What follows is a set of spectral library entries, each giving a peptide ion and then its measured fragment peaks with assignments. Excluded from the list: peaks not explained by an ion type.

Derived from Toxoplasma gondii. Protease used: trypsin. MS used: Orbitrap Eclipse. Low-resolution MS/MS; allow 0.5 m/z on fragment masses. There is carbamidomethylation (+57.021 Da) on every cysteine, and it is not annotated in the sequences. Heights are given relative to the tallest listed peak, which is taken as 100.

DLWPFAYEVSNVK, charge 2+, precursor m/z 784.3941
120.1	7	Imm-F
130.1	4	y1-NH3
136.1	5	Imm-Y
147.1	5	y1
159.1	100	Imm-W
201.1	14	a2
228.2	3	y2-H2O
229.1	10	b2
360.2	3	y3
415.2	6	b3
447.3	9	y4
512.4	4	b4
529.4	4	y5-NH3
546.4	6	y5
577.6	32	y10^2
670.6	13	y11^2
675.4	11	y6
676.5	4	y6 M+1
838.5	13	y7
839.5	7	y7 M+1
893.5	3	b7
909.6	24	y8
910.6	13	y8 M+1
1056.7	10	y9
1153.7	54	y10
1154.7	43	y10 M+1
Chance of being right: 99%

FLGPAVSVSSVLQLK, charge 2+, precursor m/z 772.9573
129.1	40	y1-H2O
147.1	29	y1
233.1	51	a2
261.1	32	b2
318.3	22	b3
585.5	34	b6
614.8	47	y12^2
764.0	24	precursor-H2O^2
873.7	22	y8
927.5	22	b10-H2O
943.6	26	y9-NH3
960.7	100	y9
1059.7	28	y10
1060.7	23	y10 M+1
1286.0	30	b13
Chance of being right: 99%